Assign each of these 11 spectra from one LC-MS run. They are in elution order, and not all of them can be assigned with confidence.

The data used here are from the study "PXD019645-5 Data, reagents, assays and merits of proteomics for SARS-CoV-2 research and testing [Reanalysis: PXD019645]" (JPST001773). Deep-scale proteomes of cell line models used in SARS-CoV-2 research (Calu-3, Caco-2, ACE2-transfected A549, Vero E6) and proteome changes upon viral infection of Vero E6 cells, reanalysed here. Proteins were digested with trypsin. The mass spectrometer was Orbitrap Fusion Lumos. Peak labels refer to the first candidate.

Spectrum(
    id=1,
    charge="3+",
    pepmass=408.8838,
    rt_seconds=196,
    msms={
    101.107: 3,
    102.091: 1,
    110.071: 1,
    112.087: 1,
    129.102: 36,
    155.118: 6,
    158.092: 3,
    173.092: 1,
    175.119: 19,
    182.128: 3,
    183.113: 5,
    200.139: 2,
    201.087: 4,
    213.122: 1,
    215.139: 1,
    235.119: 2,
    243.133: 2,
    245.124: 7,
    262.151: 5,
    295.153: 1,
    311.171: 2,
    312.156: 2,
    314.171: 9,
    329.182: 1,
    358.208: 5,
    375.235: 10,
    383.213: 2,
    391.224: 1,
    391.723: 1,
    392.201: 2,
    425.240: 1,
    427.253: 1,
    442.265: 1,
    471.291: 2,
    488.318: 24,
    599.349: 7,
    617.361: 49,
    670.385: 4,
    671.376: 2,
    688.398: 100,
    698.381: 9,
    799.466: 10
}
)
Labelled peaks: nothing assigned
Interpretation: no confident match

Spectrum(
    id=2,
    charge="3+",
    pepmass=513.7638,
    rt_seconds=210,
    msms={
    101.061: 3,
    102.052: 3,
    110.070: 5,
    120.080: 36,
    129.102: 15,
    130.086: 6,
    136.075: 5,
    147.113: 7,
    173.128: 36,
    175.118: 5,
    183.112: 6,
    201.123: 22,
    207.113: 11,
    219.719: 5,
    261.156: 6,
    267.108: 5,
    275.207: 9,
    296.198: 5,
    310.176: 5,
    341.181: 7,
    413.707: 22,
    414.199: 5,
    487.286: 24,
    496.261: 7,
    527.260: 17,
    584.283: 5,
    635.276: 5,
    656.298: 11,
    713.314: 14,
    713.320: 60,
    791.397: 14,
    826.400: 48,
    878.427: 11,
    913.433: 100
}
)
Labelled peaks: nothing assigned
Interpretation: no reliable match

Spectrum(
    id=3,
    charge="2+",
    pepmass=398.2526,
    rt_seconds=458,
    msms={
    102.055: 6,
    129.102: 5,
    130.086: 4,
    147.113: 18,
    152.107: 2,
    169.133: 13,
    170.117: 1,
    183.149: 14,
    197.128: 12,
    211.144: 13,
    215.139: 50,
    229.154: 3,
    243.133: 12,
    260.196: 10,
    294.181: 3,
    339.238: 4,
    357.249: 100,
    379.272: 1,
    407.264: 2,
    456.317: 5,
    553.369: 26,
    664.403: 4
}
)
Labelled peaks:
- 147.113: y1 +K
- 260.196: y2 +L
- 357.249: y3 +P
- 456.317: y4 +V
- 553.369: y5 +P
- 243.133: b2 +LE
- 129.102: y1-H2O
- 130.086: y1-NH3
- 339.238: y3-H2O
- 664.403: y6-H2O
- 215.139: a2
- 169.133: internal PV-CO
- 183.149: internal PL-CO
- 197.128: internal PV
- 211.144: internal PL
- 294.181: internal PVP
- 407.264: internal PVPL
- 102.055: Imm-E
Interpretation: LEPVPLK
Assignment confidence: very likely
Alternative assignments: none found

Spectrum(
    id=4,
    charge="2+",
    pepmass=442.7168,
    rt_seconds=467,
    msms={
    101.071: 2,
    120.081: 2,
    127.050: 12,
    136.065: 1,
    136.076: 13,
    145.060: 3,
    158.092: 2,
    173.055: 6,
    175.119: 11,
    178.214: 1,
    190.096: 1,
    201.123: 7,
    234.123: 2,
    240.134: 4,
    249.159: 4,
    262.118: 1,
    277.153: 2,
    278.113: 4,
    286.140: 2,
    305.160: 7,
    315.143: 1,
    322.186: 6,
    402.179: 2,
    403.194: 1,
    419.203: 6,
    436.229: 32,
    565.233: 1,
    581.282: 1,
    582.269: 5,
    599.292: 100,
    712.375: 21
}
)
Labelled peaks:
- 175.119: y1 +R
- 322.186: y2 +F
- 436.229: y3 +N
- 599.292: y4 +Y
- 712.375: y5 +I
- 173.055: b2 +GD
- 286.140: b3 +I
- 158.092: y1-NH3
- 305.160: y2-NH3
- 419.203: y3-NH3
- 581.282: y4-H2O
- 582.269: y4-NH3
- 145.060: a2
- 234.123: internal NF-CO
- 249.159: internal IY-CO
- 262.118: internal NF
- 277.153: internal IY
- 278.113: internal YN
- 120.081: Imm-F
- 136.076: Imm-Y
Interpretation: GDIYNFR
Assignment confidence: very likely
Alternative assignments: none found

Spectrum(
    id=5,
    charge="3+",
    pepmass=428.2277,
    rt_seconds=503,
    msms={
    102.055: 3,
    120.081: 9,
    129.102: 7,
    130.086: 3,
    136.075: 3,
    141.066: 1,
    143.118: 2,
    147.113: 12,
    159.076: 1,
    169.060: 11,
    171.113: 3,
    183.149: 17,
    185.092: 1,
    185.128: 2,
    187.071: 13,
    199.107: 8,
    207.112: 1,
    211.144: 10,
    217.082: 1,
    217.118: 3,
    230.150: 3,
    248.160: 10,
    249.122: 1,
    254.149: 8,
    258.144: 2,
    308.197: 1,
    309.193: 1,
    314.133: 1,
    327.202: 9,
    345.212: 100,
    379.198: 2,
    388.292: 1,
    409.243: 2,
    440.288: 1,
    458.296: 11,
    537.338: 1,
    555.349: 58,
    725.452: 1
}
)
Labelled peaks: nothing assigned
Interpretation: no peptide assigned

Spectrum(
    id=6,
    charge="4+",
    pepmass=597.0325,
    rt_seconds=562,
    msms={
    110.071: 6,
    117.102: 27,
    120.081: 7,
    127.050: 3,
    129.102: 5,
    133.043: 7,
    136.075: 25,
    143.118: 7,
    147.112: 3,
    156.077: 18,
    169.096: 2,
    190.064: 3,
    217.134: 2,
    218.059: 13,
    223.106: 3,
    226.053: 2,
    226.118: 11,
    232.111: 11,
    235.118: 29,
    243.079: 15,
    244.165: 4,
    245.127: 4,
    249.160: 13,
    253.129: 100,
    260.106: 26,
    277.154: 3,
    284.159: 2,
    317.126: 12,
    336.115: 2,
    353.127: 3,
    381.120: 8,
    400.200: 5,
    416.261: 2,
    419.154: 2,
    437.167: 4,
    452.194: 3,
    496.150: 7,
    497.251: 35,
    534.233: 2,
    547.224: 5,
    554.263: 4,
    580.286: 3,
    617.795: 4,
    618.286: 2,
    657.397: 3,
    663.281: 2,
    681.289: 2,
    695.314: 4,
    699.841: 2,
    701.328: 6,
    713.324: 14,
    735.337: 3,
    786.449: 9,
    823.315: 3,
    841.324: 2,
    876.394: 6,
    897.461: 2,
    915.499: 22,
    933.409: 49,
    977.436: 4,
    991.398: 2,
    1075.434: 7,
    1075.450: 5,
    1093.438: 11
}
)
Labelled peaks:
- 147.112: y1 +K
- 244.165: y2 +P
- 735.337: y6
- 977.436: y8 +NQ
- 617.795: y11 2+ +SAV
- 554.263: b4
- 701.328: b5 +F
- 129.102: y1-H2O
- 110.071: Imm-H
- 120.081: Imm-F
- 133.043: Imm-C(cam)
- 136.075: Imm-Y
Interpretation: KYFDFLSSYSAVNQGHC[Carbamidomethyl]HPK
Assignment confidence: very likely
Alternative assignments: none found

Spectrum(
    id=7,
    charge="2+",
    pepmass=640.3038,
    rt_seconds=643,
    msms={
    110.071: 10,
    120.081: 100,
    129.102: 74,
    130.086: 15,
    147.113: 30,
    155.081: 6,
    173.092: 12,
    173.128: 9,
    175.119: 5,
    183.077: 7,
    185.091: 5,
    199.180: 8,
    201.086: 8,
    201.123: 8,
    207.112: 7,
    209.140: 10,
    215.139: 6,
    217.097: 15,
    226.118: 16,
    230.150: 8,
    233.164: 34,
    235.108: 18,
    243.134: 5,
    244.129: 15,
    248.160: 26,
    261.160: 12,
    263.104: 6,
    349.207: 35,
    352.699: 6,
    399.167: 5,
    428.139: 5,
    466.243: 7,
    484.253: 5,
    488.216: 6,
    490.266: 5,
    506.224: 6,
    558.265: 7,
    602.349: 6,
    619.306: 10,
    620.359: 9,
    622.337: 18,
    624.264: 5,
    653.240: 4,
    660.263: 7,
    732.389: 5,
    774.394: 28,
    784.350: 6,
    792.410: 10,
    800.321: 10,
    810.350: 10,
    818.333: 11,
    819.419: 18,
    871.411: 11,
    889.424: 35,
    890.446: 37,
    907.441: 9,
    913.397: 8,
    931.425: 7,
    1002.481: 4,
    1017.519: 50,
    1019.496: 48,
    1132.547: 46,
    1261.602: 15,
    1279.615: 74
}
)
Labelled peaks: nothing assigned
Interpretation: no peptide assigned

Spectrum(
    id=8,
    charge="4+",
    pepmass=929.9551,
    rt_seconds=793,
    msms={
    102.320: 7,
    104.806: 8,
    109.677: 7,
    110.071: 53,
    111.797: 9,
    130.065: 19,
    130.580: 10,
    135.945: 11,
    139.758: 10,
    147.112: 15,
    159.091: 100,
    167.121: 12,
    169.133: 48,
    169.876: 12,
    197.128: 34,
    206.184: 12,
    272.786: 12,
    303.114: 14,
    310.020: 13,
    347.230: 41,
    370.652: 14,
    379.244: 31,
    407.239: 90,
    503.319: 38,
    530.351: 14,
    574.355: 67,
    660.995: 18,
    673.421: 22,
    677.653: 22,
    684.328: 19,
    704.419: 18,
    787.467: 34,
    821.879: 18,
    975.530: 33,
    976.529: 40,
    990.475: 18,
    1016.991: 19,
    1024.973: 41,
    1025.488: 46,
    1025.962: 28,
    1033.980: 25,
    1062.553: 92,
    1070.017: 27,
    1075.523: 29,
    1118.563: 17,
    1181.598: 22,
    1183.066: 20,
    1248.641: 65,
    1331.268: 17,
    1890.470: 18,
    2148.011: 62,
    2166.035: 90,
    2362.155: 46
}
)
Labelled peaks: nothing assigned
Interpretation: none found

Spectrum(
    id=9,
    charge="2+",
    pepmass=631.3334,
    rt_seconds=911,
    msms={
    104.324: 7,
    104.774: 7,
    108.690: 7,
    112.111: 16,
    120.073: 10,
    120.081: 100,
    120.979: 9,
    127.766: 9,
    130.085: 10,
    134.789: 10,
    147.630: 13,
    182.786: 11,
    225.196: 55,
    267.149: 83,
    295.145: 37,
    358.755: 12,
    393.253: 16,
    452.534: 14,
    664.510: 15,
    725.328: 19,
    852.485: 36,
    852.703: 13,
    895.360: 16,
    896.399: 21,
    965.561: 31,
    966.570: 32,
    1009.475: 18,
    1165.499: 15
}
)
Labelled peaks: nothing assigned
Interpretation: unidentified

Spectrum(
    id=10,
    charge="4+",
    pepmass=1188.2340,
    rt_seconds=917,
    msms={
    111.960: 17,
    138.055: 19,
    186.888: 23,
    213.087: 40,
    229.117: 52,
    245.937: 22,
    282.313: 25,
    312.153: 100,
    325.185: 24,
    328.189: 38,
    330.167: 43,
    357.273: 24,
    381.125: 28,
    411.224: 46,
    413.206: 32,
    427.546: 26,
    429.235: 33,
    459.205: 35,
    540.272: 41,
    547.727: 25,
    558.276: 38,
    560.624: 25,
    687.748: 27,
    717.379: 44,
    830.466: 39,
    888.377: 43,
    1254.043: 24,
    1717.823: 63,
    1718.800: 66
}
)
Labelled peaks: nothing assigned
Interpretation: unknown

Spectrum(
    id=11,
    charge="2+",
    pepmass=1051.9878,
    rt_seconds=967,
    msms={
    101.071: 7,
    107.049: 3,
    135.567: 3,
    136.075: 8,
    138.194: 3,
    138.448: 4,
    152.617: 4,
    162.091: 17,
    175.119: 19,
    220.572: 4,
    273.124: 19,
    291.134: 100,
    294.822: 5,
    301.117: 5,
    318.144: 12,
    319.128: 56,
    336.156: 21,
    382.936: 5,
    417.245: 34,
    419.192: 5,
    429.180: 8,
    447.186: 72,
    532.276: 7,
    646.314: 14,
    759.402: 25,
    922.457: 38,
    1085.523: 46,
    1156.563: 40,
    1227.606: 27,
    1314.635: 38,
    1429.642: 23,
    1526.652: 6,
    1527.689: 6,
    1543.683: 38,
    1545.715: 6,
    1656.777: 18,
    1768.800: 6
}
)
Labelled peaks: nothing assigned
Interpretation: unknown